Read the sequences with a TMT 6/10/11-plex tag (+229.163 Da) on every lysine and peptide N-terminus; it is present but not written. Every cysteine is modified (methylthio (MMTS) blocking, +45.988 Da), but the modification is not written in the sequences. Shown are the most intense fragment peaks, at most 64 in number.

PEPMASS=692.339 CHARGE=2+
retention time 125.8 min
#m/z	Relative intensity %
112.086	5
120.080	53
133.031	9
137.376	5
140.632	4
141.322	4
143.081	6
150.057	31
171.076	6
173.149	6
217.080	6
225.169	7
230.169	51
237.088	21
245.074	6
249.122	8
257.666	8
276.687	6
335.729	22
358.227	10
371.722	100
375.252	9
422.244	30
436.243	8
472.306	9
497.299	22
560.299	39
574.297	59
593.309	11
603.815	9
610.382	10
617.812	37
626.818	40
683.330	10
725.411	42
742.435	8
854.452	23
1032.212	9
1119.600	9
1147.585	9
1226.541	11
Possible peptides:
1. QRIDEFESM (strong, 95%)
Formula: C56[13C]4H95N14[15N]O20S | Calculated mass: 1382.6703 Da | Matched intensity: 66% | Bond coverage: 5 of 8 | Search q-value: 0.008 | Neutral mass: 1382.663 Da | Order not shown by the fragments: R2-D4, F6-E7
Peak labels:
- immonium R-NH3, 112.086
- immonium F, 120.080
- y1, 150.057
- ES internal, 217.080
- tag ion, 230.169
- y2, 237.088
- DE internal, 245.074
- b1, 358.227
- b4++, 371.722
- b5++, 436.243
- b2-NH3, 497.299
- b7++, 574.297
- b3-NH3, 610.382
- b8++, 617.812
- parent-H2O++, 683.330
- b4-NH3, 725.411
- b4, 742.435
- b5-NH3, 854.452
- b7, 1147.585

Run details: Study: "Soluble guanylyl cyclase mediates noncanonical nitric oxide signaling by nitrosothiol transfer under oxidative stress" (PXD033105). Organisms in this study: Mus musculus and Rattus norvegicus. Protease: trypsin. What were the spectra measured on? Q Exactive HF.